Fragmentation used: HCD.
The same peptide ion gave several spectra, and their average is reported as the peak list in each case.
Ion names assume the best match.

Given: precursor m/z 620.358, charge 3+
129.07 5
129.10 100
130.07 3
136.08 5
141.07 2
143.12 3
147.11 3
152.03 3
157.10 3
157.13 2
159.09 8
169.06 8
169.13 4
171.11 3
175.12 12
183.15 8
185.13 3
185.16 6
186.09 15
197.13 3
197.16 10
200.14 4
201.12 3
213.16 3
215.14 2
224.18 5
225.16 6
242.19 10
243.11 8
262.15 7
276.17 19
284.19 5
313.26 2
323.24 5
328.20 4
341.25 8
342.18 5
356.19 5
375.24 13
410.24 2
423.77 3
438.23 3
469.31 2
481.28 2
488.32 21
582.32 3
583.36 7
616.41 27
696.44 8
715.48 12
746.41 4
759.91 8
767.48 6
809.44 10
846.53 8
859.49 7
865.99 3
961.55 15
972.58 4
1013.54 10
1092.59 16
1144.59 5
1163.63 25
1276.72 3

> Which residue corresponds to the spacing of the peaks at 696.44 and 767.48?
The spacing comes out at 71.04. That corresponds to alanine (A), residue mass 71.04.

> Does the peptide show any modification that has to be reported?
None to report.

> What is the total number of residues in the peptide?
It contains 17 residues.

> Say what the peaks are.
175.12 y1 +R; 262.15 y2 +S; 375.24 y3 +L; 488.32 y4 +I; 616.41 y5 +K; 715.48 y6 +V; 846.53 y7 +M; 423.77 y7++; 961.55 y8 +D; 481.28 y8++; 1092.59 y9 +M; 1163.63 y10 +A; 582.32 y10++; 1276.72 y11 +I; 759.91 y14++ +GAN; 809.44 y15++ +V; 865.99 y16++ +L; 242.19 b2 +KL; 341.25 b3 +V; 469.31 b5 +GA; 583.36 b6 +N; 696.44 b7 +I; 767.48 b8 +A; 1013.54 b10 +MD; 1144.59 b11 +M; 224.18 b2-H2O; 225.16 b2-NH3; 323.24 b3-H2O; 313.26 a3; 129.07 int(GA); 129.10 int(VG-CO); 157.10 int(VG); 157.13 int(IA-CO); 185.13 int(IA); 185.16 int(LV-CO); 186.09 int(AN); 201.12 int(LS); 213.16 int(LV); 243.11 int(GAN); 342.18 int(VGAN); 356.19 int(GANI)

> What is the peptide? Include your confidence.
{"KLVGANIAMDMVKILSR": "99%"}

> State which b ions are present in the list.
b2, b3, b5, b6, b7, b8, b10 and b11.